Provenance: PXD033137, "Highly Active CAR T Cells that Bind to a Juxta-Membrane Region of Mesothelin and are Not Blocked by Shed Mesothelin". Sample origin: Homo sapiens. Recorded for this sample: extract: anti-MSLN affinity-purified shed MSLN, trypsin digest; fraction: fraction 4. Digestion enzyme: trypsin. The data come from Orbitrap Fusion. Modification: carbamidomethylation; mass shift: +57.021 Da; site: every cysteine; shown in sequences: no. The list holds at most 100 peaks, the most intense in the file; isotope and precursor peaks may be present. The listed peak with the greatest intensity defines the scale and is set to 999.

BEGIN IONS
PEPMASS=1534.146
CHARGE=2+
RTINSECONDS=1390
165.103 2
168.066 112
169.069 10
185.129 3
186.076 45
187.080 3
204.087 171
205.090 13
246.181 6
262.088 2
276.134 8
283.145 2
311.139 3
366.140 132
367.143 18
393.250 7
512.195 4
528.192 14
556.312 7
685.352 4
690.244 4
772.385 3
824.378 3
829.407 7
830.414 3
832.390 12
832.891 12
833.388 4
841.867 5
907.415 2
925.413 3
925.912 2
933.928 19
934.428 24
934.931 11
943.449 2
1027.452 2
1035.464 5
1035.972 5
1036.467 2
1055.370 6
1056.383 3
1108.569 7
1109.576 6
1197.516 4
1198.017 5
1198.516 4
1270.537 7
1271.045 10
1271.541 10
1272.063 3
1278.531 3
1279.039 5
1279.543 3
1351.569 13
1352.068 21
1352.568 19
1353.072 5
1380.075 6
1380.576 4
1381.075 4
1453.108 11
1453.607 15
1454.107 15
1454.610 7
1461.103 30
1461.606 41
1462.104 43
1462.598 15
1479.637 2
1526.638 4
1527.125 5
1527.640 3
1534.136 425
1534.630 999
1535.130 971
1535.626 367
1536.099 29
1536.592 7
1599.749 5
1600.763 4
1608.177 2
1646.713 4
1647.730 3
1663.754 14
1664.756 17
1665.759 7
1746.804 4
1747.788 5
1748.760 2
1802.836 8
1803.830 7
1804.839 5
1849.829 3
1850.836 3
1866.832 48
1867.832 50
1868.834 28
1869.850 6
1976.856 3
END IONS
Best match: LAFQNM(ox)NGSEYFVK plus an N-glycan near 1404 Da; its composition is open
Certainty: 0.90
Assigned peaks: p++ 13C 1534.630, p++ 13C2 1535.130, p++ 1534.136, p++ 13C3 1535.626, ox HexNAc 204.087, ox HexHexNAc 366.140, ox HexNAc-2H2O 168.066, Y1 13C 1867.832, Y1 1866.832, ox HexNAc-H2O 186.076, Y1 13C2 1868.834, Y1++ 13C 934.428, Y1++ 933.928, ox HexHexNAc 13C 367.143, Y0 13C 1664.756, Y0 1663.754, ox Hex2HexNAc 528.192, ox HexNAc 13C 205.090, Y0++ 13C 832.891, Y0++ 832.390, Y1++ 13C2 934.931, ox HexNAc-2H2O 13C 169.069, int(FQ) 276.134, y3 393.250, y4 556.312, y7 829.407, Y0 13C2 1665.759, y2 246.181, Y1 13C3 1869.850, Y2++ 1035.464, Y2++ 13C 1035.972, Y5++ 13C 1279.039, Y4++ 13C 1198.017, Y4++ 1197.516, Y0++ 13C2 833.388, Y4++ 13C2 1198.516, ox HexHexNAcFuc 512.195, y5 685.352, Y5++ 1278.531, b2 185.129, y7 13C 830.414, ox HexNAc-H2O 13C 187.080, int(YF) 311.139, Y5++ 13C2 1279.543, y6 772.385, Y2++ 13C2 1036.467, y8 943.449, int(YF-CO) 283.145, y12 1479.637